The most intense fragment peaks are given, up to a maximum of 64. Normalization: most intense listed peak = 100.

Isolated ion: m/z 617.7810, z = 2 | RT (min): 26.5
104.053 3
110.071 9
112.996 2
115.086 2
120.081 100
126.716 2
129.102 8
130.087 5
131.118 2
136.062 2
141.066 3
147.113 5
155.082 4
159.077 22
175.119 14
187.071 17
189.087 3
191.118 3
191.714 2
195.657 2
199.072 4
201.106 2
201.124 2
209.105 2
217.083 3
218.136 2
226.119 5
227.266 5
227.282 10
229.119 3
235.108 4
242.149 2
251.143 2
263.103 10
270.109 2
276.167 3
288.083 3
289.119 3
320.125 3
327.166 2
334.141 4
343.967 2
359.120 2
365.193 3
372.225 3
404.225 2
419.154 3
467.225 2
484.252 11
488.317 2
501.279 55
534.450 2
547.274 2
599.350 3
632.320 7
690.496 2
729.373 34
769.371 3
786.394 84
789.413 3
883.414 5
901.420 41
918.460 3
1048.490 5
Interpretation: DAFDGPMPQTR [0.99]
Theoretical neutral mass: 1233.5448 Da
Precursor mass error: +2.1 ppm
Bond coverage: 9 of 10
Observed mass: 1233.547 Da
Specificity: one end was not made by the enzyme
Residues whose order the peaks leave open: D1-A2
Annotated peaks: immonium M 104.053, immonium F 120.081, GP internal 155.082, a2 159.077, y1 175.119, b2 187.071, PQ internal 226.119, FD-CO internal 235.108, FD internal 263.103, DGP internal 270.109, y2 276.167, FDG internal 320.125, PQT internal 327.166, b3 334.141, y6++ 365.193, y3 404.225, y4-NH3 484.252, y4 501.279, y5 632.320, y6 729.373, y7-NH3 769.371, y7 786.394, y8-H2O 883.414, y8 901.420, y9 1048.490

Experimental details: Protease: trypsin. Fragmentation method: HCD.